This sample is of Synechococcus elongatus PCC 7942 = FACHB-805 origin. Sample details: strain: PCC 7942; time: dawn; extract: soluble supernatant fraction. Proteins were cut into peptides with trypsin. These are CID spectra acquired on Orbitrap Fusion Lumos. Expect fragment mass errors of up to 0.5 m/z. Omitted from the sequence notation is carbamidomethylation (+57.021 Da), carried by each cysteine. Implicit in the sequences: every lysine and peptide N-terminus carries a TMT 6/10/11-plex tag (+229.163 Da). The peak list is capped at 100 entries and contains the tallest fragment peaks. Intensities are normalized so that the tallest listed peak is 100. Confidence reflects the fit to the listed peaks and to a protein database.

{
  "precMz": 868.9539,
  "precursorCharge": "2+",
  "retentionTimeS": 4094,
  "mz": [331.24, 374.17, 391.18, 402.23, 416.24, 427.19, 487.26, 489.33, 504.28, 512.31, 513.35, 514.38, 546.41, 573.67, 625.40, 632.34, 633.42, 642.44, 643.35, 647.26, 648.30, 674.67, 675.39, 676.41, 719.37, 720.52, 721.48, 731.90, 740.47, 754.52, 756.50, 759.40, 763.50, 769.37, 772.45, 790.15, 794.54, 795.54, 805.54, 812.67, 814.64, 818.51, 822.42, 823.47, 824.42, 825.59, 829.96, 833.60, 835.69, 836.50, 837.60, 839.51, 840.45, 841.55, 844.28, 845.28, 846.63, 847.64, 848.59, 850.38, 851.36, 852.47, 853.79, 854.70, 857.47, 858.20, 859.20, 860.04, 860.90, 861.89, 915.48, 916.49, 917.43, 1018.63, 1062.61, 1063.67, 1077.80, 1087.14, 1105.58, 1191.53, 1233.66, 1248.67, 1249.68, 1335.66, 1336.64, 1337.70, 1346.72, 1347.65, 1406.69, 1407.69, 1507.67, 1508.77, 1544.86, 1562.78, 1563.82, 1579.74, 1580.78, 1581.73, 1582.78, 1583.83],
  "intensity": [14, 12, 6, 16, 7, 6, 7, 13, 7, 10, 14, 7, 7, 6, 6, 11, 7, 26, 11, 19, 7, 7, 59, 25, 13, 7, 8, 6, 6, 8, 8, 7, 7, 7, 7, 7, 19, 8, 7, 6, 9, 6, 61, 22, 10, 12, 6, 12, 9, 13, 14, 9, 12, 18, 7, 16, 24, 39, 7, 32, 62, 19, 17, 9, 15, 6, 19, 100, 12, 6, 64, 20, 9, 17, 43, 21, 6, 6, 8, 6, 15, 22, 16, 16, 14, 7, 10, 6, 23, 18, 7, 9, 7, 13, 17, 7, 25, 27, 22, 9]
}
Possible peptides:
1) TASGEFPVSGALSER (confidence 0.99)
Modifications: only the fixed ones | Explained intensity: 49% | Backbone bonds with an ion: 12 of 14 | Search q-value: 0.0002 | Protein's organism: Synechococcus elongatus | Observed mass: 1735.893 Da | Order not shown by the fragments: G10-A11, S13-E14
Fragment ions:
860.04	parent-H2O++
915.48	y9
822.42	b6
675.39	b5
1062.61	y10
676.41	b5 M+1
1406.69	y14
1248.67	y12
823.47	b6 M+1
1063.67	y10 M+1
916.49	y9 M+1
794.54	a6
1407.69	y14 M+1
1018.63	b8
1335.66	y13
402.23	b2
1249.68	y12 M+1
1233.66	b11
1336.64	y13 M+1
331.24	b1
489.33	b3
1562.78	b14
719.37	y7
374.17	y3-NH3 or a2
632.34	y6
1346.72	b12
1105.58	b9
546.41	b4
504.28	y4
720.52	y7 M+1
1544.86	b14-H2O
487.26	y4-NH3
1191.53	y11
1347.65	b12 M+1
818.51	y8
391.18	y3